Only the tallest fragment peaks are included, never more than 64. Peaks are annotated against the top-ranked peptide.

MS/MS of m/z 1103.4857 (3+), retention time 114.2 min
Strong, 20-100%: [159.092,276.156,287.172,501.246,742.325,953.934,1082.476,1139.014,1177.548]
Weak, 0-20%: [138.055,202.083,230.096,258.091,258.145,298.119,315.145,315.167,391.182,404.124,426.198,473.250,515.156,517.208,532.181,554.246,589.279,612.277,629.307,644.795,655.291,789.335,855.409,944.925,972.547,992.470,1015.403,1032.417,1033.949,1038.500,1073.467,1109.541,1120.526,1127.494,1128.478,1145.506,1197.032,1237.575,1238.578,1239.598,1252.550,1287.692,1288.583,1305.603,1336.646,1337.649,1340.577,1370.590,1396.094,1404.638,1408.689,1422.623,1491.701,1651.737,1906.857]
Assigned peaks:
m/z 1082.476: y20²⁺
m/z 953.934: y18²⁺
m/z 742.325: y6
m/z 1177.548: y11
m/z 159.092: immonium W
m/z 501.246: b5
m/z 287.172: a4
m/z 276.156: y2
m/z 1139.014: y21²⁺
m/z 258.091: PC(+57.02) internal
m/z 944.925: y18-H2O²⁺
m/z 1288.583: y12-NH3
m/z 1033.949: y19²⁺
m/z 992.470: y8
m/z 315.167: b4
m/z 1145.506: b10
m/z 855.409: y7
m/z 258.145: y2-H2O
m/z 1906.857: y18
m/z 202.083: b3
m/z 1396.094: y25-NH3²⁺
m/z 1340.577: y24²⁺
m/z 629.307: b6
m/z 1032.417: b9
m/z 1305.603: y12
m/z 230.096: PC(+57.02)-CO internal
m/z 404.124: C(+57.02)QD internal
m/z 473.250: a5
m/z 315.145: WQ internal
m/z 1127.494: b10-H2O
m/z 1073.467: y20-H2O²⁺
m/z 644.795: y12-NH3²⁺
m/z 1491.701: y14
m/z 655.291: y5
m/z 554.246: y4
m/z 391.182: y3
m/z 612.277: b6-NH3
m/z 1651.737: y15
m/z 789.335: b7
m/z 1120.526: y10
m/z 532.181: QC(+57.02)QD internal
m/z 517.208: C(+57.02)QDL internal
m/z 1128.478: b10-NH3
m/z 589.279: y11²⁺
m/z 1015.403: b9-NH3
Best candidate: SGGLWQC(+57.02)QDLPC(+57.02)PGTC(+57.02)SVQGGAHISTYDEK, very high
Mods: carbamidomethylation on C7, carbamidomethylation on C12 and carbamidomethylation on C16
Elemental formula: C138H210N40O49S3
Calculated monoisotopic mass: 3307.4332 Da
Error: +0.6 ppm
Explained intensity: 82%
Bonds covered: 21 of 29
Organism: Homo sapiens
Neutral mass: 3307.435 Da
Order not fixed by the main ion series: S1-G3, Q8-D9, P13-T15, S17-V18, G21-A22, E29-K30

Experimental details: The sample originates from Homo sapiens. Experimental condition: material: stimulated saliva; extract: LysC and trypsin digest; method: nano-LC C18 reversed phase, Q Exactive HF, top12 DDA HCD. The experiment used HCD for fragmentation.